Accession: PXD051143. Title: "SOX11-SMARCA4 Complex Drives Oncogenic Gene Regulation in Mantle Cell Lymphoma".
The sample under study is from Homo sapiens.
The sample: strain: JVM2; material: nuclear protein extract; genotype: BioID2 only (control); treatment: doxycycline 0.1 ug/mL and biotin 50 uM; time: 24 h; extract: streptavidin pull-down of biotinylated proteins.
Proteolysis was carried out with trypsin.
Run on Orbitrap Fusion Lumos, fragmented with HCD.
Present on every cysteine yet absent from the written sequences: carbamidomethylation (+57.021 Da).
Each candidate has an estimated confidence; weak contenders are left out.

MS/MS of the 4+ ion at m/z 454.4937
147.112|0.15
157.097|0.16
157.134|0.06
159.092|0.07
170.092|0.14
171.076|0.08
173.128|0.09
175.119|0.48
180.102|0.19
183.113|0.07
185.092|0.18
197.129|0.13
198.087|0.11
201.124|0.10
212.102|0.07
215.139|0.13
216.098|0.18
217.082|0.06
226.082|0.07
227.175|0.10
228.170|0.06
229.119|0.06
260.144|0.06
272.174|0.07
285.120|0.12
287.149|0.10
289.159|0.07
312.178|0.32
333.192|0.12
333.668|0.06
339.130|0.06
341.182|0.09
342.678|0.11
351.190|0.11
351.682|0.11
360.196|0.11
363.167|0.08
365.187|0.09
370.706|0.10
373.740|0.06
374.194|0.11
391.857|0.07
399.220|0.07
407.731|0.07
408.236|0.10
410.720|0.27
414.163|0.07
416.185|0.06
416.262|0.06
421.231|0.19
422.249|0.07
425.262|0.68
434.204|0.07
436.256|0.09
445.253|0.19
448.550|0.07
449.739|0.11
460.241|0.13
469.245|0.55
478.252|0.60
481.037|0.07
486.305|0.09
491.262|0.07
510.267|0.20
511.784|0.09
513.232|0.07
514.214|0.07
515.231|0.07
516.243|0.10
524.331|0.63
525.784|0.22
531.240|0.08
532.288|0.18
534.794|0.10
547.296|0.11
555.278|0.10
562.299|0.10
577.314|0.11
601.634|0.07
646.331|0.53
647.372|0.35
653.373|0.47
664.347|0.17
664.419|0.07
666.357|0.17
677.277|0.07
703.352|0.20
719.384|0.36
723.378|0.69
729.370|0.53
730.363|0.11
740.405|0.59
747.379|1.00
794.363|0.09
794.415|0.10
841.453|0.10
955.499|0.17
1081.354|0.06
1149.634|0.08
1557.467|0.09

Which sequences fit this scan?
FRLDNTLGGTSEVIHR
Confidence: 99%

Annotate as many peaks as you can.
{"175.12": "y1", "197.13": "internal TL-H2O", "198.09": "internal NT-H2O", "201.12": "internal LD-CO", "215.14": "internal TL", "216.10": "internal NT", "217.08": "internal SE", "229.12": "internal LD", "287.15": "b2-NH3", "312.18": "y2", "365.19": "b6-H2O++", "370.71": "y6++", "374.19": "b6++", "408.24": "y3-NH3", "421.23": "y7++", "425.26": "y3", "449.74": "y8++", "469.25": "y9-H2O++", "478.25": "y9++", "524.33": "y4", "525.78": "y10-H2O++", "532.29": "b4", "534.79": "y10++", "646.33": "b5", "653.37": "y5", "719.38": "a6", "723.38": "y6-NH3", "729.37": "b6-H2O", "740.41": "y6", "747.38": "b6", "841.45": "y7", "955.50": "y9"}

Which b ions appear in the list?
b4, b5 and b6.

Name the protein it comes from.
Paired amphipathic helix protein Sin3a (SIN3A, Q96ST3), residues 651 to 666.